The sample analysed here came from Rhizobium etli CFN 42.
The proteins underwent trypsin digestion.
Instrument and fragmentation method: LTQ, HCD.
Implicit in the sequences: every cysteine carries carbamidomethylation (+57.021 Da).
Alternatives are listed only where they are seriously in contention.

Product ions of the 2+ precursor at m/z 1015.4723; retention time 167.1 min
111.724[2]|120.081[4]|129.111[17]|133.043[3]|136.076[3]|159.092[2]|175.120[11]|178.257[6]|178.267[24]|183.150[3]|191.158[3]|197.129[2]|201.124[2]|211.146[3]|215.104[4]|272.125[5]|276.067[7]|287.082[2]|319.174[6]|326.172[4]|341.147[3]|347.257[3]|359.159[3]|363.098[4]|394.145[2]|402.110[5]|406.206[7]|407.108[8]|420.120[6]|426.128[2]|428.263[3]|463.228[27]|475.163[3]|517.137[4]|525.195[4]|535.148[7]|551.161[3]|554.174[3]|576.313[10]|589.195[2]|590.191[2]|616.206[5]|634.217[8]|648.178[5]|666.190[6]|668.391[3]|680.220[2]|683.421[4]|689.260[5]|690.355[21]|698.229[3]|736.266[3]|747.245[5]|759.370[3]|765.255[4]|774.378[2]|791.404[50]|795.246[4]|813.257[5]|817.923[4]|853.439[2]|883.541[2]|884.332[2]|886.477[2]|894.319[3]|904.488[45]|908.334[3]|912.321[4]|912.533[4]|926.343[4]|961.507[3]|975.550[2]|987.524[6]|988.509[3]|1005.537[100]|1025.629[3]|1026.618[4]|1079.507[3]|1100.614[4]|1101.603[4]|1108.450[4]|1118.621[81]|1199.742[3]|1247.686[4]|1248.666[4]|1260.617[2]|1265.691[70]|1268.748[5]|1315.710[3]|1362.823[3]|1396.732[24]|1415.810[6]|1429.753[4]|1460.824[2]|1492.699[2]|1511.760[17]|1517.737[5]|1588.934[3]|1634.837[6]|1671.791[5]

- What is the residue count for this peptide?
  Peptide length = 19 residues.

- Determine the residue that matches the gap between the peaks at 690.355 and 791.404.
  gap=101.049; residue=threonine (T); residue mass=101.048

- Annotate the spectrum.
  175.120: y1 +R, 319.174: y3 +GS, 406.206: y4 +S, 463.228: y5 +G, 576.313: y6 +L, 690.355: y7 +N, 791.404: y8 +T, 904.488: y9 +L, 1005.537: y10 +T, 1118.621: y11 +L, 1265.691: y12 +F, 1396.732: y13 +M, 1511.760: y14 +D, 1671.791: y15 +C, 215.104: b2 +VN[+0.9840], 272.125: b3 +G, 359.159: b4 +S, 634.217: b6 +CD, 765.255: b7 +M, 912.321: b8 +F, 774.378: y8-NH3, 886.477: y9-H2O, 987.524: y10-H2O, 988.509: y10-NH3, 1100.614: y11-H2O, 1101.603: y11-NH3, 1247.686: y12-H2O, 1248.666: y12-NH3, 341.147: b4-H2O, 616.206: b6-H2O, 747.245: b7-H2O, 894.319: b8-H2O, 1108.450: b10-H2O, 884.332: a8, 276.067: internal-CD, 363.098: internal-SCD, 394.145: internal-DMF, 407.108: internal-CDM, 420.120: internal-N[+0.9840]GSC, 554.174: internal-CDMF, 120.081: immonium F, 133.043: immonium C(cam)

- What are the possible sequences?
  * VN[+0.9840]GSCDMFLTLTNLGSGSR (0.98)

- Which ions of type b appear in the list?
  b2, b3, b4, b6, b7 and b8.

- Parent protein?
  Outer membrane lipoprotein omp19 (omp4, Q2K3E7), residues 95 to 113.